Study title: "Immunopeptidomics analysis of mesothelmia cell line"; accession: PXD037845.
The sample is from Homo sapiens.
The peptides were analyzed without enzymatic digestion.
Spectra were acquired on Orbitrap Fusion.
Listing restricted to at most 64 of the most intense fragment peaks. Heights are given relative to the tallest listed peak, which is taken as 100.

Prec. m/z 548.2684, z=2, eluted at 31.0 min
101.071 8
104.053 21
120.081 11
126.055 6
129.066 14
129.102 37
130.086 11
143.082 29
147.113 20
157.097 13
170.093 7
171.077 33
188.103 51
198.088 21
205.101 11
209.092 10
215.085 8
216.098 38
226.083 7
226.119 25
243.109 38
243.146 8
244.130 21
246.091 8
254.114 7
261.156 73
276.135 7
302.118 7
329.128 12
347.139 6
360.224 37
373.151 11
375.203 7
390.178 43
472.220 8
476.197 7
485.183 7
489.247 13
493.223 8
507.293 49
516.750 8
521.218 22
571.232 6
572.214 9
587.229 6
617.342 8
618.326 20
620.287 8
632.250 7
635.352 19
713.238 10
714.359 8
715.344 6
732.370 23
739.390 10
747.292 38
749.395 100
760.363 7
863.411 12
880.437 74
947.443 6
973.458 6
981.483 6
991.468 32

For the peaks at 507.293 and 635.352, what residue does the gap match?
The gap comes to 128.059. The residue that fits is glutamine (Q), residue mass 128.059.

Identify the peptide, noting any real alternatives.
NTMNQFVNK
Reliability: secure

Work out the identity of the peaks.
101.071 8 imm Q
104.053 21 imm M
120.081 11 imm F
126.055 6 ?
129.066 14 ?
129.102 37 y1-18
130.086 11 y1-17
143.082 29 ?
147.113 20 y1
157.097 13 ?
170.093 7 ?
171.077 33 ?
188.103 51 a2
198.088 21 b2-18
205.101 11 ?
209.092 10 ?
215.085 8 ?
216.098 38 b2
226.083 7 ?
226.119 25 ?
243.109 38 int NQ
243.146 8 y2-18
244.130 21 y2-17
246.091 8 int MN
254.114 7 ?
261.156 73 y2
276.135 7 int QF
302.118 7 ?
329.128 12 b3-18
347.139 6 b3
360.224 37 y3
373.151 11 ?
375.203 7 y6(2+)
390.178 43 int NQF
472.220 8 ?
476.197 7 ?
485.183 7 ?
489.247 13 int NQFV
493.223 8 ?
507.293 49 y4
516.750 8 ?
521.218 22 int MNQF
571.232 6 b5-18
572.214 9 b5-17
587.229 6 ?
617.342 8 ?
618.326 20 y5-17
620.287 8 ?
632.250 7 ?
635.352 19 y5
713.238 10 ?
714.359 8 ?
715.344 6 ?
732.370 23 y6-17
739.390 10 ?
747.292 38 ?
749.395 100 y6
760.363 7 ?
863.411 12 y7-17
880.437 74 y7
947.443 6 ?
973.458 6 ?
981.483 6 y8
991.468 32 ?